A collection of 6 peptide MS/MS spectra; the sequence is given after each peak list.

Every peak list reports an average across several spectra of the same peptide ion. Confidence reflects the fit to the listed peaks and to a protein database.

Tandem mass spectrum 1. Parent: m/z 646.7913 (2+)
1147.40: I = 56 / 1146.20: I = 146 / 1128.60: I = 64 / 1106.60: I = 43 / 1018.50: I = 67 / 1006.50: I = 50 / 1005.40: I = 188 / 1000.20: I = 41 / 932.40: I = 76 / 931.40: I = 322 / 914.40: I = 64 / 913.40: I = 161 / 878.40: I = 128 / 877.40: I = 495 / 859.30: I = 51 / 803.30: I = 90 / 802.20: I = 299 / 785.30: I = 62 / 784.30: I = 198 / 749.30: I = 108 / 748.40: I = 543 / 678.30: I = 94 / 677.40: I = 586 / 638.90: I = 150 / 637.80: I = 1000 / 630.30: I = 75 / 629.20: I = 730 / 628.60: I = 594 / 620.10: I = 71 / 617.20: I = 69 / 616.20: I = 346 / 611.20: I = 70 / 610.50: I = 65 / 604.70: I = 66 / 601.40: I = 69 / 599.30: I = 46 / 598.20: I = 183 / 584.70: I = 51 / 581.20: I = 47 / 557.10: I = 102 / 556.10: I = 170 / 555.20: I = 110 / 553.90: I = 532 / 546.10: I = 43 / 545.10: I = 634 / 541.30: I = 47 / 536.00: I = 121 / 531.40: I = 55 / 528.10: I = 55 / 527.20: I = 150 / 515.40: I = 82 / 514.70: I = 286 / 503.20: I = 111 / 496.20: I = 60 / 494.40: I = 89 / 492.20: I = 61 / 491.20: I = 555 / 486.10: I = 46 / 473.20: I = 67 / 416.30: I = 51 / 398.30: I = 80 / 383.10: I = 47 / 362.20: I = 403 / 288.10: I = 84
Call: DATQEAWESQK
How sure: very strong
Fragment annotation:
1147.40: I = 56 = none / 1146.20: I = 146 = b10 / 1128.60: I = 64 = b10-H2O / 1106.60: I = 43 = y9 / 1018.50: I = 67 = b9 / 1006.50: I = 50 = y8 iso1 / 1005.40: I = 188 = y8 / 1000.20: I = 41 = none / 932.40: I = 76 = b8 iso1 / 931.40: I = 322 = b8 / 914.40: I = 64 = none / 913.40: I = 161 = b8-H2O / 878.40: I = 128 = y7 iso1 / 877.40: I = 495 = y7 / 859.30: I = 51 = y7-H2O / 803.30: I = 90 = b7 iso1 / 802.20: I = 299 = b7 / 785.30: I = 62 = none / 784.30: I = 198 = b7-H2O / 749.30: I = 108 = y6 iso1 / 748.40: I = 543 = y6 / 678.30: I = 94 = y5 iso1 / 677.40: I = 586 = y5 / 638.90: I = 150 = none / 637.80: I = 1000 = precursor-H2O(2+) / 630.30: I = 75 = none / 629.20: I = 730 = none / 628.60: I = 594 = none / 620.10: I = 71 = none / 617.20: I = 69 = b6 iso1 / 616.20: I = 346 = b6 / 611.20: I = 70 = none / 610.50: I = 65 = none / 604.70: I = 66 = none / 601.40: I = 69 = none / 599.30: I = 46 = none / 598.20: I = 183 = b6-H2O / 584.70: I = 51 = none / 581.20: I = 47 = none / 557.10: I = 102 = none / 556.10: I = 170 = none / 555.20: I = 110 = none / 553.90: I = 532 = y9(2+) / 546.10: I = 43 = b5 iso1 / 545.10: I = 634 = b5 / 541.30: I = 47 = none / 536.00: I = 121 = none / 531.40: I = 55 = none / 528.10: I = 55 = none / 527.20: I = 150 = b5-H2O / 515.40: I = 82 = none / 514.70: I = 286 = none / 503.20: I = 111 = y8(2+) / 496.20: I = 60 = none / 494.40: I = 89 = y8-H2O(2+) / 492.20: I = 61 = y4 iso1 / 491.20: I = 555 = y4 / 486.10: I = 46 = none / 473.20: I = 67 = y4-H2O / 416.30: I = 51 = b4 / 398.30: I = 80 = b4-H2O / 383.10: I = 47 = none / 362.20: I = 403 = y3 / 288.10: I = 84 = b3

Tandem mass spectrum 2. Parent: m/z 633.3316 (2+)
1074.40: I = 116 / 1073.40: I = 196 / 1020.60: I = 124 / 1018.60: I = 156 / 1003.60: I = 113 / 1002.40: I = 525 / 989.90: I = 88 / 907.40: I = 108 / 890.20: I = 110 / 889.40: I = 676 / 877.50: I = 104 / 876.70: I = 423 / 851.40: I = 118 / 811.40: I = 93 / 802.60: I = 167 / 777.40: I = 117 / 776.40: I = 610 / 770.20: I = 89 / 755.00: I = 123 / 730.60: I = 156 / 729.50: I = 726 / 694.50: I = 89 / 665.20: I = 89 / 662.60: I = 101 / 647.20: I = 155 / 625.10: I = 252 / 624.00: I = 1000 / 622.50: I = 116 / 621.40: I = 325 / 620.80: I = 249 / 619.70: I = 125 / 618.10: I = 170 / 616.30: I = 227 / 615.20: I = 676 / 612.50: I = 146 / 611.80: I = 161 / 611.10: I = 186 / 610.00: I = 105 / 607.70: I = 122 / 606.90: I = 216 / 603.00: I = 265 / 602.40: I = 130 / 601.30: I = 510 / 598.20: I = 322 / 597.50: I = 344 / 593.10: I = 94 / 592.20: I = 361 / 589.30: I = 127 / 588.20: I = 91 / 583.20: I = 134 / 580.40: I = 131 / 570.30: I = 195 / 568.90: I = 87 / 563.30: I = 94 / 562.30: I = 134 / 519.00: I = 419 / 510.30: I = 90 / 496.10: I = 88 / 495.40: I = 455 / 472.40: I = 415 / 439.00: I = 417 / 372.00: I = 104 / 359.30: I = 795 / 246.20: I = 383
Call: EFIM[Oxidation]QEIIAR
How sure: very strong
Fragment annotation:
1074.40: I = 116 = none / 1073.40: I = 196 = none / 1020.60: I = 124 = b8 / 1018.60: I = 156 = none / 1003.60: I = 113 = none / 1002.40: I = 525 = none / 989.90: I = 88 = none / 907.40: I = 108 = b7 / 890.20: I = 110 = none / 889.40: I = 676 = none / 877.50: I = 104 = none / 876.70: I = 423 = y7 / 851.40: I = 118 = none / 811.40: I = 93 = none / 802.60: I = 167 = none / 777.40: I = 117 = none / 776.40: I = 610 = b6-H2O / 770.20: I = 89 = none / 755.00: I = 123 = none / 730.60: I = 156 = y6 iso1 / 729.50: I = 726 = y6 / 694.50: I = 89 = none / 665.20: I = 89 = none / 662.60: I = 101 = none / 647.20: I = 155 = none / 625.10: I = 252 = none / 624.00: I = 1000 = none / 622.50: I = 116 = none / 621.40: I = 325 = none / 620.80: I = 249 = none / 619.70: I = 125 = none / 618.10: I = 170 = none / 616.30: I = 227 = none / 615.20: I = 676 = none / 612.50: I = 146 = none / 611.80: I = 161 = none / 611.10: I = 186 = none / 610.00: I = 105 = none / 607.70: I = 122 = none / 606.90: I = 216 = none / 603.00: I = 265 = none / 602.40: I = 130 = y5 iso1 / 601.30: I = 510 = y5 / 598.20: I = 322 = none / 597.50: I = 344 = none / 593.10: I = 94 = none / 592.20: I = 361 = none / 589.30: I = 127 = none / 588.20: I = 91 = none / 583.20: I = 134 = none / 580.40: I = 131 = none / 570.30: I = 195 = none / 568.90: I = 87 = y9(2+) / 563.30: I = 94 = none / 562.30: I = 134 = none / 519.00: I = 419 = none / 510.30: I = 90 = none / 496.10: I = 88 = none / 495.40: I = 455 = y8(2+) / 472.40: I = 415 = y4 / 439.00: I = 417 = y7(2+) / 372.00: I = 104 = none / 359.30: I = 795 = y3 / 246.20: I = 383 = y2

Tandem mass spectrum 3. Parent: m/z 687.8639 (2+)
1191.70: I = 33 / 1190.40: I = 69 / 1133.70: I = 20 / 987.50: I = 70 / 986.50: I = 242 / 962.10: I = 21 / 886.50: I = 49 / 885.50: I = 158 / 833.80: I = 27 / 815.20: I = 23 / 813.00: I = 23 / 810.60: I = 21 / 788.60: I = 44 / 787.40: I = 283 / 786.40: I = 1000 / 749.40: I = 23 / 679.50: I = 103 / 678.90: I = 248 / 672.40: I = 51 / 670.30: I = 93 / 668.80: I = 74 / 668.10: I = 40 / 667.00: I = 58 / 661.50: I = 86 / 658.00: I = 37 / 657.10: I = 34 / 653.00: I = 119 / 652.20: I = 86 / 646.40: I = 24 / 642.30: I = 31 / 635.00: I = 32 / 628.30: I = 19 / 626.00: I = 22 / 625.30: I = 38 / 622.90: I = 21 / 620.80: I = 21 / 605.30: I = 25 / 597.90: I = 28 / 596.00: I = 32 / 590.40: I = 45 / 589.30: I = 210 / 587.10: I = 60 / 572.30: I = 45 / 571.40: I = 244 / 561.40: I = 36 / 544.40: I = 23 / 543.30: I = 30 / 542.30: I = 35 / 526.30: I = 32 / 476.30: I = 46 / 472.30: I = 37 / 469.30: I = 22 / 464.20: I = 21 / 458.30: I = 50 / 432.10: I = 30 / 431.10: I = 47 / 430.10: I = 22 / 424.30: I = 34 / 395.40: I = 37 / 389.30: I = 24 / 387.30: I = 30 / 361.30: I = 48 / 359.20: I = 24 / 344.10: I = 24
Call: IAGFTVPFFYGR
How sure: very strong
Fragment annotation:
1191.70: I = 33 = none / 1190.40: I = 69 = none / 1133.70: I = 20 = none / 987.50: I = 70 = y8 iso1 / 986.50: I = 242 = y8 / 962.10: I = 21 = none / 886.50: I = 49 = y7 iso1 / 885.50: I = 158 = y7 / 833.80: I = 27 = none / 815.20: I = 23 = none / 813.00: I = 23 = none / 810.60: I = 21 = none / 788.60: I = 44 = none / 787.40: I = 283 = y6 iso1 / 786.40: I = 1000 = y6 / 749.40: I = 23 = none / 679.50: I = 103 = none / 678.90: I = 248 = precursor-H2O(2+) / 672.40: I = 51 = y5-NH3 / 670.30: I = 93 = none / 668.80: I = 74 = none / 668.10: I = 40 = none / 667.00: I = 58 = none / 661.50: I = 86 = none / 658.00: I = 37 = none / 657.10: I = 34 = none / 653.00: I = 119 = none / 652.20: I = 86 = none / 646.40: I = 24 = none / 642.30: I = 31 = none / 635.00: I = 32 = none / 628.30: I = 19 = none / 626.00: I = 22 = none / 625.30: I = 38 = none / 622.90: I = 21 = none / 620.80: I = 21 = none / 605.30: I = 25 = none / 597.90: I = 28 = none / 596.00: I = 32 = none / 590.40: I = 45 = b6 iso1 / 589.30: I = 210 = b6 / 587.10: I = 60 = none / 572.30: I = 45 = b6-H2O iso1 / 571.40: I = 244 = b6-H2O / 561.40: I = 36 = none / 544.40: I = 23 = none / 543.30: I = 30 = none / 542.30: I = 35 = y4 / 526.30: I = 32 = none / 476.30: I = 46 = none / 472.30: I = 37 = b5-H2O / 469.30: I = 22 = none / 464.20: I = 21 = none / 458.30: I = 50 = none / 432.10: I = 30 = none / 431.10: I = 47 = none / 430.10: I = 22 = none / 424.30: I = 34 = none / 395.40: I = 37 = none / 389.30: I = 24 = b4 / 387.30: I = 30 = none / 361.30: I = 48 = a4 / 359.20: I = 24 = none / 344.10: I = 24 = none

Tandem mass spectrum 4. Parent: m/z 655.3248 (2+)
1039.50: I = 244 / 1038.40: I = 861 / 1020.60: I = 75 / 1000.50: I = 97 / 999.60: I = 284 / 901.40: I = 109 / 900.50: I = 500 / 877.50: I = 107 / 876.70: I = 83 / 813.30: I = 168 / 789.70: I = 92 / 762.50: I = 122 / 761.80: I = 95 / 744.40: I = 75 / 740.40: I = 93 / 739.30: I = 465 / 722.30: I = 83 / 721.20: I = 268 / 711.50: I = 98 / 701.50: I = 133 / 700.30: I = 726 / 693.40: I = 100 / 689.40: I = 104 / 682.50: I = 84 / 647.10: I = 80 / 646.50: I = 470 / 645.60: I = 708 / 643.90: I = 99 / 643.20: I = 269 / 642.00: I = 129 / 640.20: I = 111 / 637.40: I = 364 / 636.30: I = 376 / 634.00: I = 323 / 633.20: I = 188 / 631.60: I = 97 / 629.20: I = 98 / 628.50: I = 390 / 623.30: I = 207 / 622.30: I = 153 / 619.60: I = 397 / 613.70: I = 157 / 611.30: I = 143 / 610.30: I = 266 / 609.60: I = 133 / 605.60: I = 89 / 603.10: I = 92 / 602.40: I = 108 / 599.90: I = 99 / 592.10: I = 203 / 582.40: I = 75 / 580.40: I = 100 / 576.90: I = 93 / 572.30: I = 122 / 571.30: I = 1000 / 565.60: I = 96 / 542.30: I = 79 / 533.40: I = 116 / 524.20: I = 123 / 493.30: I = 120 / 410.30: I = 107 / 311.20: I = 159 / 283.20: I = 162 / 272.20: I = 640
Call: FYVSLEPSDPR
How sure: very strong
Fragment annotation:
1039.50: I = 244 = b9 iso1 / 1038.40: I = 861 = b9 / 1020.60: I = 75 = b9-H2O / 1000.50: I = 97 = y9 iso1 / 999.60: I = 284 = y9 / 901.40: I = 109 = y8 iso1 / 900.50: I = 500 = y8 / 877.50: I = 107 = none / 876.70: I = 83 = none / 813.30: I = 168 = y7 / 789.70: I = 92 = none / 762.50: I = 122 = none / 761.80: I = 95 = none / 744.40: I = 75 = none / 740.40: I = 93 = b6 iso1 / 739.30: I = 465 = b6 / 722.30: I = 83 = none / 721.20: I = 268 = none / 711.50: I = 98 = none / 701.50: I = 133 = none / 700.30: I = 726 = y6 / 693.40: I = 100 = none / 689.40: I = 104 = none / 682.50: I = 84 = none / 647.10: I = 80 = none / 646.50: I = 470 = none / 645.60: I = 708 = none / 643.90: I = 99 = none / 643.20: I = 269 = none / 642.00: I = 129 = none / 640.20: I = 111 = none / 637.40: I = 364 = none / 636.30: I = 376 = none / 634.00: I = 323 = none / 633.20: I = 188 = none / 631.60: I = 97 = none / 629.20: I = 98 = none / 628.50: I = 390 = none / 623.30: I = 207 = none / 622.30: I = 153 = none / 619.60: I = 397 = none / 613.70: I = 157 = none / 611.30: I = 143 = none / 610.30: I = 266 = b5 / 609.60: I = 133 = none / 605.60: I = 89 = none / 603.10: I = 92 = none / 602.40: I = 108 = none / 599.90: I = 99 = none / 592.10: I = 203 = none / 582.40: I = 75 = none / 580.40: I = 100 = none / 576.90: I = 93 = none / 572.30: I = 122 = y5 iso1 / 571.30: I = 1000 = y5 / 565.60: I = 96 = none / 542.30: I = 79 = none / 533.40: I = 116 = none / 524.20: I = 123 = none / 493.30: I = 120 = none / 410.30: I = 107 = b3 / 311.20: I = 159 = b2 / 283.20: I = 162 = a2 / 272.20: I = 640 = y2

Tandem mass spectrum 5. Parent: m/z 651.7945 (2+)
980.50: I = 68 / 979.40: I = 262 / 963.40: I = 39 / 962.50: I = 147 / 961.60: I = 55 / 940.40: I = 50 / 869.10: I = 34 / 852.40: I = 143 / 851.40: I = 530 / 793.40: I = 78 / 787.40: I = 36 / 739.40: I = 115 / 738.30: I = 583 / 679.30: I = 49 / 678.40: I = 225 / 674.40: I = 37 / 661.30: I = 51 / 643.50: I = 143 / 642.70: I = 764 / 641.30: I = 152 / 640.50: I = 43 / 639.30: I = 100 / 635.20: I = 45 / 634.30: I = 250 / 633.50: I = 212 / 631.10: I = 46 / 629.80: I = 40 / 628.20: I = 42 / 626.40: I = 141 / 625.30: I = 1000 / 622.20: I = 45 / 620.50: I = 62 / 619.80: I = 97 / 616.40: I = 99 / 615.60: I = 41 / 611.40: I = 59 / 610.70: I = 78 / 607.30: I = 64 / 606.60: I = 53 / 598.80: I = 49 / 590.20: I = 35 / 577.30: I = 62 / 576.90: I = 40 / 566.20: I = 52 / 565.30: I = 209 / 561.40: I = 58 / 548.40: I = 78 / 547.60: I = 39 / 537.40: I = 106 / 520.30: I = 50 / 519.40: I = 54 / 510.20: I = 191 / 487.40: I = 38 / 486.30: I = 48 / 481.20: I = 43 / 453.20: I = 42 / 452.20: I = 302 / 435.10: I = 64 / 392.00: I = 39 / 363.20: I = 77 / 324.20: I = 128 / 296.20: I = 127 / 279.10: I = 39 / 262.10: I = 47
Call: C[Carbamidomethyl]YQLLDM[Oxidation]TSR
How sure: very strong
Fragment annotation:
980.50: I = 68 = y8 iso1 / 979.40: I = 262 = y8 / 963.40: I = 39 = y8-NH3 iso1 / 962.50: I = 147 = y8-NH3 / 961.60: I = 55 = y8-H2O / 940.40: I = 50 = b7 / 869.10: I = 34 = none / 852.40: I = 143 = y7 iso1 / 851.40: I = 530 = y7 / 793.40: I = 78 = b6 / 787.40: I = 36 = none / 739.40: I = 115 = y6 iso1 / 738.30: I = 583 = y6 / 679.30: I = 49 = b5 iso1 / 678.40: I = 225 = b5 / 674.40: I = 37 = none / 661.30: I = 51 = b5-NH3 / 643.50: I = 143 = none / 642.70: I = 764 = precursor-H2O(2+) / 641.30: I = 152 = none / 640.50: I = 43 = none / 639.30: I = 100 = none / 635.20: I = 45 = none / 634.30: I = 250 = none / 633.50: I = 212 = none / 631.10: I = 46 = none / 629.80: I = 40 = none / 628.20: I = 42 = none / 626.40: I = 141 = y5 iso1 / 625.30: I = 1000 = y5 / 622.20: I = 45 = none / 620.50: I = 62 = none / 619.80: I = 97 = none / 616.40: I = 99 = none / 615.60: I = 41 = none / 611.40: I = 59 = none / 610.70: I = 78 = none / 607.30: I = 64 = y5-H2O / 606.60: I = 53 = none / 598.80: I = 49 = none / 590.20: I = 35 = none / 577.30: I = 62 = none / 576.90: I = 40 = none / 566.20: I = 52 = b4 iso1 / 565.30: I = 209 = b4 / 561.40: I = 58 = none / 548.40: I = 78 = b4-NH3 / 547.60: I = 39 = none / 537.40: I = 106 = a4 / 520.30: I = 50 = none / 519.40: I = 54 = none / 510.20: I = 191 = y4 / 487.40: I = 38 = none / 486.30: I = 48 = none / 481.20: I = 43 = none / 453.20: I = 42 = b3 iso1 / 452.20: I = 302 = b3 / 435.10: I = 64 = b3-NH3 / 392.00: I = 39 = none / 363.20: I = 77 = y3 / 324.20: I = 128 = b2 / 296.20: I = 127 = a2 / 279.10: I = 39 = none / 262.10: I = 47 = y2

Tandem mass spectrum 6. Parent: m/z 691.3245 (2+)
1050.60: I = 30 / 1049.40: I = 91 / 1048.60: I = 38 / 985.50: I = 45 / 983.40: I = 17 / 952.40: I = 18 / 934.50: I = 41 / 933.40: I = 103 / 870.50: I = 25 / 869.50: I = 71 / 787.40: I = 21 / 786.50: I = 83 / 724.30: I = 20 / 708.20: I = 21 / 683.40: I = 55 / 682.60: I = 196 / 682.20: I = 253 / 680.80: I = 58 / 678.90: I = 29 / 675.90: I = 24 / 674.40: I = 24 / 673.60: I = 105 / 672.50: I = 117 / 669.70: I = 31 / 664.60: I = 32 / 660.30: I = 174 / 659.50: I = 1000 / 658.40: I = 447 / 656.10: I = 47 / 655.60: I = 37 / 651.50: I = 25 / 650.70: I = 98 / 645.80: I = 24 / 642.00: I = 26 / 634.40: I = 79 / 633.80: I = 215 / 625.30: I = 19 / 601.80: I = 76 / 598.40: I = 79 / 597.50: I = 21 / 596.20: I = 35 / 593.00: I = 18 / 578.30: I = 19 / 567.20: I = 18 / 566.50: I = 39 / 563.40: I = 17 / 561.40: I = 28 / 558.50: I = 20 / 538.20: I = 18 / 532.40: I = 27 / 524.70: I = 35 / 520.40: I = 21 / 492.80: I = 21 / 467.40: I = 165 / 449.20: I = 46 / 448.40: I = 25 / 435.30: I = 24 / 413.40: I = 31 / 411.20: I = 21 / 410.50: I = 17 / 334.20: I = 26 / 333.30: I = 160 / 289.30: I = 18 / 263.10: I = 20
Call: DAFDM[Oxidation]KPLDASR
How sure: very strong
Fragment annotation:
1050.60: I = 30 = b9 iso1 / 1049.40: I = 91 = b9 / 1048.60: I = 38 = y9 / 985.50: I = 45 = none / 983.40: I = 17 = none / 952.40: I = 18 = none / 934.50: I = 41 = b8 / 933.40: I = 103 = y8 / 870.50: I = 25 = none / 869.50: I = 71 = none / 787.40: I = 21 = y7 iso1 / 786.50: I = 83 = y7 / 724.30: I = 20 = b6 / 708.20: I = 21 = none / 683.40: I = 55 = none / 682.60: I = 196 = none / 682.20: I = 253 = precursor-H2O(2+) / 680.80: I = 58 = none / 678.90: I = 29 = none / 675.90: I = 24 = none / 674.40: I = 24 = none / 673.60: I = 105 = none / 672.50: I = 117 = none / 669.70: I = 31 = none / 664.60: I = 32 = none / 660.30: I = 174 = none / 659.50: I = 1000 = none / 658.40: I = 447 = y6 / 656.10: I = 47 = none / 655.60: I = 37 = none / 651.50: I = 25 = none / 650.70: I = 98 = none / 645.80: I = 24 = none / 642.00: I = 26 = none / 634.40: I = 79 = none / 633.80: I = 215 = y11(2+) / 625.30: I = 19 = none / 601.80: I = 76 = none / 598.40: I = 79 = y10(2+) / 597.50: I = 21 = none / 596.20: I = 35 = b5 / 593.00: I = 18 = none / 578.30: I = 19 = none / 567.20: I = 18 = none / 566.50: I = 39 = none / 563.40: I = 17 = none / 561.40: I = 28 = y5 / 558.50: I = 20 = none / 538.20: I = 18 = none / 532.40: I = 27 = none / 524.70: I = 35 = none / 520.40: I = 21 = none / 492.80: I = 21 = none / 467.40: I = 165 = y8(2+) / 449.20: I = 46 = b4 / 448.40: I = 25 = y4 / 435.30: I = 24 = none / 413.40: I = 31 = none / 411.20: I = 21 = none / 410.50: I = 17 = none / 334.20: I = 26 = b3 / 333.30: I = 160 = y3 / 289.30: I = 18 = none / 263.10: I = 20 = none

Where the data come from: Derived from Schizosaccharomyces pombe. How were the ions fragmented? By CID. Low-resolution MS/MS; allow 0.5 m/z on fragment masses.